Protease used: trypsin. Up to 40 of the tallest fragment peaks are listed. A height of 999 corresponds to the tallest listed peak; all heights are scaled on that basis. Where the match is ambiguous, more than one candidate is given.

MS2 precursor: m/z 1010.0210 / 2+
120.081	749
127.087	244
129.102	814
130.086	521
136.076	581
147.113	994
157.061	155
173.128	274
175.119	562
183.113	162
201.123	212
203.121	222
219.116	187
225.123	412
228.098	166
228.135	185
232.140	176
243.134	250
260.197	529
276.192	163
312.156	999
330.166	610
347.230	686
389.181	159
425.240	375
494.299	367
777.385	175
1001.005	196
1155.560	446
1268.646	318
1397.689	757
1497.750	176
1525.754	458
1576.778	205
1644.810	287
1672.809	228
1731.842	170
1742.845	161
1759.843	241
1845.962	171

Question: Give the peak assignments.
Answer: y1 +K = 147.113, y2 +L = 260.197, y3 +S = 347.230, y4 +F = 494.299, y14 = 1576.778, b2 +[+42.0106]-SL = 243.134, b3 +S = 330.166, b11 = 1155.560, b12 +L = 1268.646, b13 +E = 1397.689, b14 +Q = 1525.754, b15 +F = 1672.809, b16 +S = 1759.843, y1-H2O = 129.102, y1-NH3 = 130.086, b2-H2O = 225.123, b3-H2O = 312.156, b4-H2O = 425.240, b16-NH3 = 1742.845, a14 = 1497.750, a16 = 1731.842, precursor-H2O 2+ = 1001.005, LS-CO internal = 173.128, LS-H2O internal = 183.113, LS internal = 201.123, LGG internal = 228.135, Imm-F = 120.081

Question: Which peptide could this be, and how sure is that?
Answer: [+42.0106]-SLSLGGPSREELEQFSLK
Posterior probability: 99%

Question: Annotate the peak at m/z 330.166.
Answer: Assignment for m/z 330.166: b3, i.e. the first 3 residues (SLS), charge 1+.